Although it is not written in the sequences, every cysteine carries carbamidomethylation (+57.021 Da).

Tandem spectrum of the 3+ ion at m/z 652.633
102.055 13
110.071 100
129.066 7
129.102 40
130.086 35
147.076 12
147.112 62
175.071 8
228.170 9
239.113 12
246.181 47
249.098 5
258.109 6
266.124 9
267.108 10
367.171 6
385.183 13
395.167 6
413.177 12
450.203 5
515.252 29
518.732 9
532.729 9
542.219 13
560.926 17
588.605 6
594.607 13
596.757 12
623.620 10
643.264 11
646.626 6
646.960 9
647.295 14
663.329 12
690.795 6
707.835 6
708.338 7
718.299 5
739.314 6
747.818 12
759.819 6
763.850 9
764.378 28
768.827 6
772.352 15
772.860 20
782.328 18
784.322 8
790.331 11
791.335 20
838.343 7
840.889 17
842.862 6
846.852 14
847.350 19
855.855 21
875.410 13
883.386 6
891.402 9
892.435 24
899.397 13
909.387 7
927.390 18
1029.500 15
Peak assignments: imm(E) (102.06), imm(H) (110.07), y1-H2O+ (129.10), y1-NH3+ (130.09), a2+ (147.08), y1+ (147.11), b2+ (175.07), y2-H2O+ (228.17), int. TH (239.11), y2+ (246.18), int. HE-H2O (249.10), b3-H2O+ (258.11), int. HQ (266.12), int. HE (267.11), int. HQT (367.17), a4+ (385.18), b4-H2O+ (395.17), b4+ (413.18), y9++ (515.25), b9++ (532.73), b5+ (542.22), y14+++ (560.93), y15+++ (594.61), b10++ (596.76), y16+++ (623.62), b6+ (643.26), p-H2O+++ (646.63), p-NH3+++ (646.96), p-NH3+++ isotope (647.30), y6+ (663.33), b12++ (690.80), y12++ (707.84), y12++ isotope (708.34), b13-NH3++ (739.31), b13++ (747.82), y13-NH3++ (763.85), y7+ (764.38), y13++ (772.35), y13++ isotope (772.86), b14-H2O++ (782.33), b7+ (790.33), b14++ (791.34), y14++ (840.89), b15-H2O++ (846.85), b15-NH3++ (847.35), b15++ (855.86), y8-NH3+ (875.41), y15++ (891.40), y8+ (892.44), a8+ (899.40), b8-H2O+ (909.39), b8+ (927.39), y9+ (1029.50)
Proposed sequence: SSTHETFHHQTSNSEVK (very high, 99%)
Mods: none
Chemical formula: C81H122N26O31
Share of listed intensity explained: 93%
Protein: Lethal(2) giant larvae protein homolog 1-like isoform X1 (LOC116296285, A0A6P8I5D4)
Location: 1057-1073
Measured neutral mass: 1954.877 Da
Termini: one end was not made by the enzyme

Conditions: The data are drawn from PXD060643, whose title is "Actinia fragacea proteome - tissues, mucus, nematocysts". The sample derives from Actinia fragacea. Conditions of this sample: extract: SDT buffer protein extract, trypsin digest. The peptides come from proteins digested with trypsin. The spectra were recorded on Q Exactive HF.